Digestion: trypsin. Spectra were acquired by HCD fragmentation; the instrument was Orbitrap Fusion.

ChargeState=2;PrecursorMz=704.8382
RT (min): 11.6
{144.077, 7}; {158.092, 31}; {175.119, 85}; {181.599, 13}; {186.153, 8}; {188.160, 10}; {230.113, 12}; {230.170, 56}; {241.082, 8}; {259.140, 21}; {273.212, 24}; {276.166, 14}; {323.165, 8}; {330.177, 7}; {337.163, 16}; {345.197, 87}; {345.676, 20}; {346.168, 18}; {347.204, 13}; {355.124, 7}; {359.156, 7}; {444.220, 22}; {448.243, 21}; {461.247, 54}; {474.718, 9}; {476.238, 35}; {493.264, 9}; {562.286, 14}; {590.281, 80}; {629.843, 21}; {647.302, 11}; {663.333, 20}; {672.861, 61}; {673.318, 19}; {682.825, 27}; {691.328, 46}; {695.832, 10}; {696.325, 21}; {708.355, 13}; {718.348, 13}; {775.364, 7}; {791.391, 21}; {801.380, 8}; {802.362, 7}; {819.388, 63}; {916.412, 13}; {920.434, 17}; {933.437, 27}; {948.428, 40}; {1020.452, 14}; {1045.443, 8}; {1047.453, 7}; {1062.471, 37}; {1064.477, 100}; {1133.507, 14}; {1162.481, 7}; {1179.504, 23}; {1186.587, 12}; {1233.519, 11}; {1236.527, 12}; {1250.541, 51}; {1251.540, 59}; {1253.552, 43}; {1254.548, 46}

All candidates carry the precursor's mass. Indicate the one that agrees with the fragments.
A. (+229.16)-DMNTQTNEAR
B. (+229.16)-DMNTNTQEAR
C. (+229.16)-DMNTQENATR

The answer is C. Matched b and y ions stand at 10 for A, 9 for B and 15 for C.

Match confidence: 0.99
Matched peaks: 175.12 (y_1); 276.17 (y_2); 347.20 (y_3); 461.25 (y_4); 718.35 (y_6); 933.44 (y_8); 1064.48 (y_9); 345.20 (b_1); 476.24 (b_2); 590.28 (b_3); 691.33 (b_4); 819.39 (b_5); 948.43 (b_6); 1062.47 (b_7); 1133.51 (b_8); 158.09 (y_1-NH3); 259.14 (y_2-NH3); 330.18 (y_3-NH3); 444.22 (y_4-NH3); 916.41 (y_8-NH3); 1047.45 (y_9-NH3); 673.32 (b_4-H2O); 801.38 (b_5-H2O); 802.36 (b_5-NH3); 1045.44 (b_7-NH3); 448.24 (a_2); 562.29 (a_3); 663.33 (a_4); 791.39 (a_5); 920.43 (a_6); 695.83 (precursor-H2O++); 696.33 (precursor-NH3++); 230.11 (internal TQ); 359.16 (internal TQE); 230.17 (tag ion)